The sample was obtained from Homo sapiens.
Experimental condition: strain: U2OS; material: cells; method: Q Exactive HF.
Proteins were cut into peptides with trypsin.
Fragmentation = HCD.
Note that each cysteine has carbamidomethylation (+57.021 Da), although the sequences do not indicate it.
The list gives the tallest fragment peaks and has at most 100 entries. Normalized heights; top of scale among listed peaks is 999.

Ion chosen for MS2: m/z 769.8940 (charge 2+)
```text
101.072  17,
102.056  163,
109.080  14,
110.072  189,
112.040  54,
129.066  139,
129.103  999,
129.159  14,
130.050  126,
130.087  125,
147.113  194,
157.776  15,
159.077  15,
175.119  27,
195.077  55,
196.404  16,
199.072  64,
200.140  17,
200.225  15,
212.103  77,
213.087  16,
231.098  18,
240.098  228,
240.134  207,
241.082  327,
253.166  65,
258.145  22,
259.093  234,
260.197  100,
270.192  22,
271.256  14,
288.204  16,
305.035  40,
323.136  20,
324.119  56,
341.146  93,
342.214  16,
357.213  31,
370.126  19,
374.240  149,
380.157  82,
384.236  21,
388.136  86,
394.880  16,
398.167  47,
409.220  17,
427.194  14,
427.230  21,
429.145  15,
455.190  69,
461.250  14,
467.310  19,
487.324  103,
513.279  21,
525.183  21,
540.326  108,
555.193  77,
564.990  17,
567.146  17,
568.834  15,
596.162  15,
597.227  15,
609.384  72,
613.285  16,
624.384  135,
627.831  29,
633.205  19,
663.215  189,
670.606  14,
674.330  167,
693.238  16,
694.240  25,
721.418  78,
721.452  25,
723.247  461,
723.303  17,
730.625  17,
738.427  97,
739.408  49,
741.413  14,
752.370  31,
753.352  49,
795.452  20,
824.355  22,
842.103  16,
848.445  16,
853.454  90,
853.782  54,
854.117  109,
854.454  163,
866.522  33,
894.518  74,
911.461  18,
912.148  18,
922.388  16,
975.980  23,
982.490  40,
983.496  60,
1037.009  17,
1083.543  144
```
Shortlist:
#1 [+42.0106]-EGVKTENDHINLK (99%)
Modified residues: acetylation on the N-terminus | Chemical formula: C65H107N19O24 | Organism: Homo sapiens | Measured neutral mass: 1537.773 Da | Residues the ladder does not order: E1-K4
Peak identities: 102.056 -> Imm-E, 110.072 -> Imm-H, 129.103 -> y1-18, 130.087 -> y1-17, 147.113 -> y1, 260.197 -> y2, 357.213 -> y3-17, 374.240 -> y3, 427.230 -> y7^2+, 487.324 -> y4, 624.384 -> y5, 739.408 -> y6, 853.454 -> y7, 982.490 -> y8, 1083.543 -> y9